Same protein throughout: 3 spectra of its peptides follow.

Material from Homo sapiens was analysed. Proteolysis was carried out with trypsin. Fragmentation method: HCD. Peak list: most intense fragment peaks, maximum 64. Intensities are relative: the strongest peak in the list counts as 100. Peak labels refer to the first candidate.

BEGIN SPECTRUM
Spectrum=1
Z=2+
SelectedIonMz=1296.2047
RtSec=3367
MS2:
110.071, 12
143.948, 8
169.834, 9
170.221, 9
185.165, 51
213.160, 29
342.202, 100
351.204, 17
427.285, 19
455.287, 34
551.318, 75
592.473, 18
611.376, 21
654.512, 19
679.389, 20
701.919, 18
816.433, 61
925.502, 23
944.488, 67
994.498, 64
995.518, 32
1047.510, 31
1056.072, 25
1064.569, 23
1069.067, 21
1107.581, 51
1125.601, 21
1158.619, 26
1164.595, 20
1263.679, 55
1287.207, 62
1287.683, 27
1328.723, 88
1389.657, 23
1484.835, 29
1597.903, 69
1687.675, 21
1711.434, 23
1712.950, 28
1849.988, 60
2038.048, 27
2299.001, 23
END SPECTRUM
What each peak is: 110.07: immonium H, 185.17: a2, 213.16: b2, 342.20: b3, 351.20: y3, 455.29: b4, 551.32: y5, 611.38: b6, 679.39: y6, 816.43: y7, 925.50: y18^2, 944.49: y9, 994.50: b9, 1056.07: b21-NH3^2, 1064.57: b21^2, 1069.07: y21^2, 1107.58: b10, 1125.60: y22^2, 1158.62: y11, 1164.60: b11, 1263.68: b12, 1287.21: prec-H2O^2, 1287.68: prec-NH3^2, 1328.72: y13, 1484.84: y15, 1597.90: y16, 1712.95: y17, 1849.99: y18, 2038.05: y20
Candidate peptides:
#1 LVEIVGMHDLGVGITLGAHQSIGFK - near certain, 99%

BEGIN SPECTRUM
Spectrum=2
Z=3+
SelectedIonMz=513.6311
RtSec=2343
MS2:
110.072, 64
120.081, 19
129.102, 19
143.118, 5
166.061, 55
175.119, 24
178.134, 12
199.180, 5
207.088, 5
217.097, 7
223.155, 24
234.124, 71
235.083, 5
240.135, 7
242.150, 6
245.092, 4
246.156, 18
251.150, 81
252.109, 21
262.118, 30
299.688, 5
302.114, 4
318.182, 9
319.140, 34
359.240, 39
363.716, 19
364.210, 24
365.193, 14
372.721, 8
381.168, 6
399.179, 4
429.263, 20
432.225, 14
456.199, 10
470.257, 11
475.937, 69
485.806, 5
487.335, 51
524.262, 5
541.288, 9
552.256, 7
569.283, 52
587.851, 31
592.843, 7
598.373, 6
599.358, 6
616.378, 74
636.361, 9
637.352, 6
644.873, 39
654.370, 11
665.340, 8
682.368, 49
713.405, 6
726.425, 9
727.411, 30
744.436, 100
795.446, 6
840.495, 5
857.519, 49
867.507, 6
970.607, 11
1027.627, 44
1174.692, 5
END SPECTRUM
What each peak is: 110.07: immonium H, 120.08: immonium F, 175.12: y1, 223.16: a2, 234.12: NF-CO internal, 242.15: IQ internal, 246.16: y2, 251.15: b2, 252.11: HN internal, 262.12: NF internal, 299.69: y5-H2O^2, 318.18: FGL internal, 319.14: NFG internal, 359.24: y3, 363.72: y6-H2O^2, 364.21: y6-NH3^2, 365.19: b3, 372.72: y6^2, 399.18: HNF internal, 429.26: y7^2, 432.23: NFGL internal, 456.20: HNFG internal, 475.94: y12^3, 485.81: y8^2, 487.34: y4, 541.29: a5, 552.26: b5-NH3, 569.28: b5, 587.85: y10^2, 598.37: y5-H2O, 616.38: y5, 636.36: y11-NH3^2, 644.87: y11^2, 654.37: a6, 665.34: b6-NH3, 682.37: b6, 713.41: y12^2, 726.43: y6-H2O, 727.41: y6-NH3, 744.44: y6, 795.45: b7, 840.50: y7-NH3, 857.52: y7, 970.61: y8, 1027.63: y9, 1174.69: y10
Candidate peptides:
#1 IHNFGLIQEKLAR - near certain, 99%

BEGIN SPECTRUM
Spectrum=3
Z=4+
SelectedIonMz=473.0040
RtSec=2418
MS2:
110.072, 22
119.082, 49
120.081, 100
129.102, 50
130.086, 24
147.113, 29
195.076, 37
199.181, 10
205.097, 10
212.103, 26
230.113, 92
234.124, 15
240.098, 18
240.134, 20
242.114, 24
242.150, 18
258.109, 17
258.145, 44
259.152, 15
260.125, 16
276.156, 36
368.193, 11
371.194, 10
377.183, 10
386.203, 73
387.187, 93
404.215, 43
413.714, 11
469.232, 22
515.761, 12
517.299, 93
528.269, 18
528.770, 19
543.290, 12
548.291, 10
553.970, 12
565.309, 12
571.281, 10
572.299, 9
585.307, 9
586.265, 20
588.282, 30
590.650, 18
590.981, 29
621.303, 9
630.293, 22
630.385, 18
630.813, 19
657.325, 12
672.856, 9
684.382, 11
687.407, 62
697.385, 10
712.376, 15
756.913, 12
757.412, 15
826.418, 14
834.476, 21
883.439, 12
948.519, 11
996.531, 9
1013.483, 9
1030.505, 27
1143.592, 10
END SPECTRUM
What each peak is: 110.07: immonium H, 120.08: immonium F, 129.10: y1-H2O, 130.09: y1-NH3, 147.11: y1, 205.10: FG internal, 212.10: b2-H2O, 230.11: b2, 240.10: QE-H2O internal, 242.15: IQ internal, 258.11: QE internal, 258.15: y2-H2O, 259.15: y4^2, 276.16: y2, 371.19: IQE internal, 377.18: b3, 386.20: y3-H2O, 387.19: y3-NH3, 404.22: y3, 517.30: y4, 528.27: b9^2, 528.77: b9^2 M+1, 543.29: y9^2, 553.97: y14^3, 621.30: b11-H2O^2, 630.39: y5, 687.41: y6, 756.91: y13^2, 757.41: y13^2 M+1, 834.48: y7, 948.52: y8
Candidate peptides:
#1 TQFGEKIHNFGLIQEK - near certain, 99%

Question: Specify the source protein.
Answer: Very long-chain specific acyl-CoA dehydrogenase, mitochondrial (ACADVL, P49748).

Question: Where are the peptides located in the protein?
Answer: LVEIVGMHDLGVGITLGAHQSIGFK (163-187), TQFGEKIHNFGLIQEK (367-382), IHNFGLIQEKLAR (373-385).

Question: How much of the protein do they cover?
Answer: The coverage comes to 44 of 655 residues, or 7%.